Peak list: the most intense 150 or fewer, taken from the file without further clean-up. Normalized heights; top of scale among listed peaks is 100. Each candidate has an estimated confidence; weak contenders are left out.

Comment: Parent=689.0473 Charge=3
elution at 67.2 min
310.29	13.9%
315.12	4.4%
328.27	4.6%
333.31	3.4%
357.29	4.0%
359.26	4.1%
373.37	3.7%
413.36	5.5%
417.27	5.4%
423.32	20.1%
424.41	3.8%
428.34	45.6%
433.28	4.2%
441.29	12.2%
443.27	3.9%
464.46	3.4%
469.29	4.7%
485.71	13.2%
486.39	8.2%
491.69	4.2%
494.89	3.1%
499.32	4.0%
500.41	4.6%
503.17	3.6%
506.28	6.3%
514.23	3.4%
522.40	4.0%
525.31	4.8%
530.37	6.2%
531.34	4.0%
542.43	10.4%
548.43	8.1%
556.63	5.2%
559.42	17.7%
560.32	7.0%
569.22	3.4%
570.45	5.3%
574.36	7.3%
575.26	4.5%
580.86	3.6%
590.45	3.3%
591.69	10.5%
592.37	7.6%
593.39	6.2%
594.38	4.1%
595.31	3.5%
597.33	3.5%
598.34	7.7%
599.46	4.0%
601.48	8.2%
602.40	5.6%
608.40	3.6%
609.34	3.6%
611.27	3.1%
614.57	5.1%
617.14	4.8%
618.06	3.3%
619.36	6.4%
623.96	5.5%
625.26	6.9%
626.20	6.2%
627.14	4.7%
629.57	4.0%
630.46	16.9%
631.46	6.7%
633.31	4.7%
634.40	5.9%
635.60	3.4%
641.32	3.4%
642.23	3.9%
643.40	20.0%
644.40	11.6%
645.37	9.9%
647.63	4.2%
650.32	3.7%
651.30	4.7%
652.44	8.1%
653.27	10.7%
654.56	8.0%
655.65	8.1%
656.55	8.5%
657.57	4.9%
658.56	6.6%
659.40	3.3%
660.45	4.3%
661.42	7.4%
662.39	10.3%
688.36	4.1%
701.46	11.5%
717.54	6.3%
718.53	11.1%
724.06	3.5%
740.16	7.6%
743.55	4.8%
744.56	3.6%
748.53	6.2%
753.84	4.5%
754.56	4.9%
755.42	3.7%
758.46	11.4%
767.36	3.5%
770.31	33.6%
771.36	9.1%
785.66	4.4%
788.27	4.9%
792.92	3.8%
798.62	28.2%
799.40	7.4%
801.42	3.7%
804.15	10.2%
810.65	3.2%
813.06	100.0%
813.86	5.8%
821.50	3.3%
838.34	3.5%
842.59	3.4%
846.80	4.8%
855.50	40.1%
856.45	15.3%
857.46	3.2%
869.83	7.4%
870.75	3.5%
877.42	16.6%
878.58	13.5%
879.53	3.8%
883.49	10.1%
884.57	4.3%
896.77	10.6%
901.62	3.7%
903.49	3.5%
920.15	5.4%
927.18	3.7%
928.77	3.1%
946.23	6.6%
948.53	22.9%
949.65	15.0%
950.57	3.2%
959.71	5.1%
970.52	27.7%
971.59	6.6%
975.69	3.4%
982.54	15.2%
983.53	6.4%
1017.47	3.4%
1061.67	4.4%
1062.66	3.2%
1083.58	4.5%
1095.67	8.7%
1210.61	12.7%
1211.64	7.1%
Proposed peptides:
  LITIPC(+57.02)GQVIDPGAAWVVR, 99%
Elemental formula: C94H153N25O25S
Error: +0.5 ppm
Matched intensity: 40%
Backbone bonds with an ion: 12 of 18
Protein match: Putative chaperone DNAJ protein (TCDM_04677, V5DH06)
Location: 119-137
Neutral mass: 2064.120 Da
Order not fixed by the main ion series: L1-T3, P5-Q8, V18-R19
Peak identities: 813.06 (y(15)++) | 428.34 (y(8)++) | 855.50 (y(8)) | 970.52 (y(9)) | 423.32 (b(4)-H2O) | 559.42 (y(4)) | 630.46 (y(5)) | 856.45 (y(8) 13C) | 982.54 (b(9)) | 310.29 (b(3)-H2O) | 485.71 (y(9)++) | 1210.61 (b(11)) | 441.29 (b(4)) | 701.46 (y(6)) | 758.46 (y(7)) | 718.53 (b(14)++) | 896.77 (b(17)++) | 542.43 (y(10)++) | 883.49 (b(8)) | 1095.67 (b(10)) | 548.43 (b(10)++) | 1211.64 (b(11) 13C) | 560.32 (y(4) 13C) | 631.46 (y(5) 13C) | 971.59 (y(9) 13C) | 983.53 (b(9) 13C) | 328.27 (b(3)) | 1083.58 (y(10)) | 884.57 (b(8) 13C) | 424.41 (b(4)-H2O 13C) | 373.37 (y(3))

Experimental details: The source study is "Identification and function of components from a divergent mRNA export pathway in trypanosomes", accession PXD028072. Organism of origin: Trypanosoma cruzi Dm28c. The sample: strain: Dm28c; genotype: wild type. The protein sample was treated with trypsin for digestion. Mass spectrometer used: LTQ Orbitrap XL ETD. Low-resolution MS/MS; allow 0.5 m/z on fragment masses.